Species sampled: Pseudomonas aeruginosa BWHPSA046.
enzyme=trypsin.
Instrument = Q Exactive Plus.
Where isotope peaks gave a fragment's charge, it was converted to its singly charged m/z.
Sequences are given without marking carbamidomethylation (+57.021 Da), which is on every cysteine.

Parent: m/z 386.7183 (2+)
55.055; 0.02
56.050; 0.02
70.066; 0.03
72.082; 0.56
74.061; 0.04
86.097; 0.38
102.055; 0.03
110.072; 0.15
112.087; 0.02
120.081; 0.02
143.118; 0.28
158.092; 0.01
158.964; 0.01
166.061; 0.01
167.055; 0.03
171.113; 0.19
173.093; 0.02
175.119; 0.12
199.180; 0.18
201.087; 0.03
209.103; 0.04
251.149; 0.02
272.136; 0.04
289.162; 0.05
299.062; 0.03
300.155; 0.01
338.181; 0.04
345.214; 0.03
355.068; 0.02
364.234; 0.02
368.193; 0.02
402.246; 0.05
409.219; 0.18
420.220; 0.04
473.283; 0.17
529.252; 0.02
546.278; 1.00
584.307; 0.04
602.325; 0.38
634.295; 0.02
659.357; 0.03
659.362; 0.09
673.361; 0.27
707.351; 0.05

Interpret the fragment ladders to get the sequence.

Neutral precursor mass: 771.422 Da, from m/z 386.7183 at charge 2+.

For the y series, read from the C-terminus and start from water plus a proton (19.018):
y1 175.119: +156.101 = R
y2 289.162: +114.043 = N
y3 402.246: +113.084 = L/I
y4 473.283: +71.037 = A
y5 602.325: +129.042 = E
y6 673.361: +71.036 = A
Difference between MH+ and the last y ion: 99.07 = V

b series | from N-terminus | start H+ (1.007):
b2 171.113: +170.106 = tentatively A + V, or G + L/I, order unknown
b3 300.155: +129.042 = E

Result: VAEAINR, 771.424 Da (calculated). The masses do not tell L from I, so that choice is not read from the ladders.

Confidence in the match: firm
Matched peaks: y1 175.119; y2 289.162; y3 402.246; y4 473.283; y5 602.325; y6 673.361; b2 171.113; b3 300.155; y1-NH3 158.092; y2-NH3 272.136; a2 143.118; int. AE-CO 173.093; int. AE 201.087; imm. V 72.082; imm. L/I 86.097; imm. E 102.055; imm. R-NH3 112.087